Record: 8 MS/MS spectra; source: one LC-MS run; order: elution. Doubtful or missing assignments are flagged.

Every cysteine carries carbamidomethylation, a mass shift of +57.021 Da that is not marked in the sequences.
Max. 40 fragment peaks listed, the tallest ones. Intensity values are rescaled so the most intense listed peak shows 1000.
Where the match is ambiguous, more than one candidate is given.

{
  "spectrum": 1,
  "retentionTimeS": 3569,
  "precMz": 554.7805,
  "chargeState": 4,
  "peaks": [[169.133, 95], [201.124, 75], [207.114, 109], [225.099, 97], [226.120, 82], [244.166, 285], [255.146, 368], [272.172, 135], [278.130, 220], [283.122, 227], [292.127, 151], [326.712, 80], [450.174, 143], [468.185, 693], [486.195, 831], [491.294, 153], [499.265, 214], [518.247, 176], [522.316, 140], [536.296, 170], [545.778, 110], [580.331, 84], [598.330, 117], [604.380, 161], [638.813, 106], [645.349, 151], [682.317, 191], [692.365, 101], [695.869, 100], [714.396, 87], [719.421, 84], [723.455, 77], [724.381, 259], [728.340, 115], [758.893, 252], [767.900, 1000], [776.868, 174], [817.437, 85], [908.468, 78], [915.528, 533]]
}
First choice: HSSSSPVSGTMDKPVDLSTRK
Probability correct: 99%
Bond coverage: 11 of 20
Fragment assignments: {"201.124": "int LS", "225.099": "b2", "283.122": "b6-H2O 2+", "292.127": "b6 2+", "468.185": "b5-H2O", "486.195": "b5", "491.294": "y4", "522.316": "y9 2+", "604.380": "y5", "645.349": "y11 2+", "682.317": "b7", "695.869": "y12 2+", "724.381": "y13 2+", "758.893": "y14-H2O 2+", "767.900": "y14 2+", "817.437": "y15 2+", "915.528": "y8"}

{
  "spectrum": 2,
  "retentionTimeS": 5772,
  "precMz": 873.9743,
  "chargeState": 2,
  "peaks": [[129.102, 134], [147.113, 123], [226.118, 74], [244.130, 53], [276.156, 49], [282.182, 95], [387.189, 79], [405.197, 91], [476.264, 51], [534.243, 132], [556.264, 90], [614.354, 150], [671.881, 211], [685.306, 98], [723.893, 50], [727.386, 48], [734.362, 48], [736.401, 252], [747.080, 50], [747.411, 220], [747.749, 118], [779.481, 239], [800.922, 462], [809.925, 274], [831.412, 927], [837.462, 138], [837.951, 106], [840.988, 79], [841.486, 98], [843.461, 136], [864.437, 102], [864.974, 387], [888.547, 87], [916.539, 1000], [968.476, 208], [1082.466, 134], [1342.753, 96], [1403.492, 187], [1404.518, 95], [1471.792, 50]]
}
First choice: PLARDLLHPSLEEEK
Probability correct: 99%
Bond coverage: 8 of 14
Fragment assignments: {"129.102": "y1-H2O", "147.113": "y1", "276.156": "y2", "282.182": "b3", "387.189": "y3-H2O", "405.197": "y3", "534.243": "y4", "556.264": "int PSLEE", "671.881": "b12 2+", "685.306": "int PSLEEE", "734.362": "y6", "736.401": "b13 2+", "779.481": "b7", "800.922": "b14 2+", "831.412": "y7", "864.974": "precursor-H2O 2+", "888.547": "a8", "916.539": "b8", "968.476": "y8", "1342.753": "b12", "1471.792": "b13"}

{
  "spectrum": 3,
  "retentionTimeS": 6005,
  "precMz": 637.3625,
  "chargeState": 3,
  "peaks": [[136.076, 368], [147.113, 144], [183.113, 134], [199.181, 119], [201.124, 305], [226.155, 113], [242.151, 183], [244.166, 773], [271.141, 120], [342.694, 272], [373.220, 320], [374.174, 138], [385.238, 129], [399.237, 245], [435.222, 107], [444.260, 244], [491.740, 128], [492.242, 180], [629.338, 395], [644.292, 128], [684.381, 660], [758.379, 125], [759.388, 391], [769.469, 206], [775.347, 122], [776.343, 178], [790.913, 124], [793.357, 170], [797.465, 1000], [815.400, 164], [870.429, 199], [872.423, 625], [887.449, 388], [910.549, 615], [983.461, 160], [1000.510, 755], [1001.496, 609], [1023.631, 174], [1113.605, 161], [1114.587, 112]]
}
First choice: IARNTQIIIQEESGIPK
Probability correct: 90%
Bond coverage: 7 of 16
Fragment assignments: {"147.113": "y1", "226.155": "y2-H2O", "242.151": "y5-H2O 2+", "244.166": "y2", "342.694": "b6 2+", "399.237": "b7 2+", "435.222": "y8-H2O 2+", "684.381": "b6", "759.388": "y7", "769.469": "a7", "797.465": "b7", "870.429": "y8-NH3", "887.449": "y8", "910.549": "b8", "1023.631": "b9"}
Looks chimeric with: EVYMGNVIQGGEGQAPTR [z=3] - y3 373.220, y4 444.260, y6 629.338, y7 758.379, b7 793.357, y8 815.400, y9 872.423

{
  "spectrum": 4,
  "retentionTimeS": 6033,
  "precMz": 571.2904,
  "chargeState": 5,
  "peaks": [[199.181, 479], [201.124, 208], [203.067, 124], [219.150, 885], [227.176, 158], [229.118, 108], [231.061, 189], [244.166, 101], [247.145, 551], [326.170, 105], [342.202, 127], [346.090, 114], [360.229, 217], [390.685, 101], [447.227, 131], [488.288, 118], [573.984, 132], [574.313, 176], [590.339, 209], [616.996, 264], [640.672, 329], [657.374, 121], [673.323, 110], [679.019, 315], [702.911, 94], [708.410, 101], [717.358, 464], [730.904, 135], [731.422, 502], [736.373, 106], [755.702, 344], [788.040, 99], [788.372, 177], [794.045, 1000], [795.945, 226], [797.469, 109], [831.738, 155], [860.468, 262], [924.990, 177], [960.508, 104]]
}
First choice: FVLLDDDDAEEEGPKPGLGGRRPGGAGK
Probability correct: 90%
Bond coverage: 13 of 27
Fragment assignments: {"199.181": "int LL-CO", "201.124": "int LD-CO", "203.067": "int DD-CO", "219.150": "a2", "227.176": "int LL", "229.118": "int LD", "231.061": "int DD", "247.145": "b2", "342.202": "int LLD", "346.090": "int DDD", "360.229": "b3", "573.984": "y18 3+", "590.339": "y13 2+", "616.996": "y19 3+", "640.672": "y20 3+", "679.019": "y21 3+", "702.911": "y15 2+", "717.358": "y22 3+", "731.422": "y16 2+", "755.702": "y23 3+", "794.045": "y24 3+", "795.945": "y17 2+", "831.738": "y25 3+", "860.468": "y18 2+", "924.990": "y19 2+", "960.508": "y20 2+"}

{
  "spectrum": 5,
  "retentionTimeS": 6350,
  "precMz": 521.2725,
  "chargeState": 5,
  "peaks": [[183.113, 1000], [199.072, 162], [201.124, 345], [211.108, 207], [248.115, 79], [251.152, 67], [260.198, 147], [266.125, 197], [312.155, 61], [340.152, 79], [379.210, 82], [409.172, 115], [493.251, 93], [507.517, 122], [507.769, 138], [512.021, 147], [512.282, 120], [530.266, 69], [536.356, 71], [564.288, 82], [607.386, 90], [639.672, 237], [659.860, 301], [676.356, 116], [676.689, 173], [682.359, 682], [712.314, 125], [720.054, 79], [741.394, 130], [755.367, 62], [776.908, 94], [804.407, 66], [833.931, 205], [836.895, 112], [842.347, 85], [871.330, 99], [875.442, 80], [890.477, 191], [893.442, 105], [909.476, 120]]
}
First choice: EVESIGAHLNAYSTREHTAYLIK
Probability correct: 90%
Bond coverage: 10 of 22
Fragment assignments: {"201.124": "a2", "211.108": "b2-H2O", "251.152": "int HL", "260.198": "y2", "266.125": "int GAH", "340.152": "b3-H2O", "379.210": "int IGAH", "607.386": "y5", "639.672": "y16 3+", "659.860": "y11 2+", "682.359": "y18 3+", "720.054": "y19 3+", "741.394": "y12 2+", "776.908": "y13 2+", "833.931": "y14 2+", "890.477": "y15 2+"}

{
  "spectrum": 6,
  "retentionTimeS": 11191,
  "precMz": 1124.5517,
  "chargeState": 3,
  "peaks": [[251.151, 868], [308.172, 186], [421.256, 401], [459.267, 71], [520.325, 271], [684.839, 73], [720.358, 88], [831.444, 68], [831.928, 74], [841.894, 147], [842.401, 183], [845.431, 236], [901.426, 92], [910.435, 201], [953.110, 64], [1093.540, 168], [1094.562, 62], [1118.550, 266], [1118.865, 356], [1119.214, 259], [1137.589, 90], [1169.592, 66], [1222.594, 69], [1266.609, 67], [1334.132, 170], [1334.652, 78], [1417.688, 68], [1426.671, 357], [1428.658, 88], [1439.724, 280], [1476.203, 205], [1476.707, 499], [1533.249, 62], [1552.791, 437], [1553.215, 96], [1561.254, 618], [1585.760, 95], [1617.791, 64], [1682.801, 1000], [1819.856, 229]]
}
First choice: HLGIVGECNIQFALHPTSMEYCIIEVNAR
Probability correct: 99%
Bond coverage: 14 of 28
Fragment assignments: {"251.151": "b2", "308.172": "b3", "421.256": "b4", "459.267": "y4", "520.325": "b5", "684.839": "b12 2+", "720.358": "b13 2+", "841.894": "y14 2+", "842.401": "y14 2+ isotope", "845.431": "b15 2+", "901.426": "y15-H2O 2+", "910.435": "y15 2+", "1093.540": "b10", "1118.550": "precursor-H2O 3+", "1118.865": "precursor-NH3 3+", "1137.589": "y9", "1266.609": "y10", "1426.671": "y24 2+", "1439.724": "b13", "1476.203": "y25 2+", "1476.707": "y25 2+ isotope", "1552.791": "b14", "1561.254": "y27 2+", "1585.760": "y13", "1617.791": "y28 2+", "1682.801": "y14", "1819.856": "y15"}

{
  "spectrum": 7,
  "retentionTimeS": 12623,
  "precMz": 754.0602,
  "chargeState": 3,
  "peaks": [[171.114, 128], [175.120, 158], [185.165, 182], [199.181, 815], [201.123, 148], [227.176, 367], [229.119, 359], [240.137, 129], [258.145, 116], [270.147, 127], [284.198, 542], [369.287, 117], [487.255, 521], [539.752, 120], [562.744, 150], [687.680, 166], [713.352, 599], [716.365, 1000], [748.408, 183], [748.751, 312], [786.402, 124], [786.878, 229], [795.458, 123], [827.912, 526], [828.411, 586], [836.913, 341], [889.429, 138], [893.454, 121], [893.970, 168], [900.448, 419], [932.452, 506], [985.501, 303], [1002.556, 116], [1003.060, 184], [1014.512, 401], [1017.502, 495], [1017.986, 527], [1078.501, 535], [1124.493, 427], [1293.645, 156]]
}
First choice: LLGLSGFFPLHPMM[+15.9949]ITNAER
Probability correct: 55%
Also possible: LLGLSGFFPLHPM[+15.9949]MITNAER (confidence 35%)
Fragment assignments (best match): {"175.120": "y1", "199.181": "a2", "227.176": "b2", "240.137": "int GLS-H2O", "258.145": "int GLS", "284.198": "b3", "539.752": "y9 2+", "713.352": "y12 2+", "716.365": "y19 3+", "786.878": "y13 2+", "900.448": "y16-CH4SO 2+", "932.452": "y16 2+", "985.501": "y18-CH4SO 2+", "1014.512": "y9-CH4SO", "1017.502": "y18 2+", "1078.501": "y9"}

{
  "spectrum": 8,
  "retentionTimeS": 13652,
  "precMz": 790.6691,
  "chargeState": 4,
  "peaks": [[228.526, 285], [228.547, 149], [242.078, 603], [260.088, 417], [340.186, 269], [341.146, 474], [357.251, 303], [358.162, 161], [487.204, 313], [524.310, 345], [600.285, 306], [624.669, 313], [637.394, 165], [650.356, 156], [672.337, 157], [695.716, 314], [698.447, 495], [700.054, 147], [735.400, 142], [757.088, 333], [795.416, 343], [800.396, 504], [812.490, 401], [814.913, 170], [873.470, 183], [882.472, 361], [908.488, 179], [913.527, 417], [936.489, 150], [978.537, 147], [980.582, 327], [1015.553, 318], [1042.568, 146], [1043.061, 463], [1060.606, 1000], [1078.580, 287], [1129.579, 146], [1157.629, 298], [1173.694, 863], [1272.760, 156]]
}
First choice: DGSVPLLAEIFAGGCAGGSQVIFTNPLEIVK
Probability correct: 90%
Bond coverage: 6 of 30
Fragment assignments: {"242.078": "b3-H2O", "260.088": "b3", "340.186": "int PLE", "341.146": "b4-H2O", "524.310": "int PLLAE", "637.394": "int PLLAEI", "698.447": "y6", "735.400": "b8-H2O", "812.490": "y7", "936.489": "y18-H2O 2+", "1060.606": "y9", "1173.694": "y10", "1272.760": "y11"}

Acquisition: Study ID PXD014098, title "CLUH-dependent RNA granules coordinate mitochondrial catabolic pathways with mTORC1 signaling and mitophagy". In terms of species, the sample is from Mus musculus. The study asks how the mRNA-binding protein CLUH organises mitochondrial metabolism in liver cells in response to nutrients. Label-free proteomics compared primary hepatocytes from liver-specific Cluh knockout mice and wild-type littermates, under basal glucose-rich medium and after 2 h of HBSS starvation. Recorded for this sample: material: primary hepatocytes; genotype: liver-specific Cluh knockout. Peptides were generated by digestion with trypsin. Acquisition details: instrument Q Exactive, fragmentation HCD.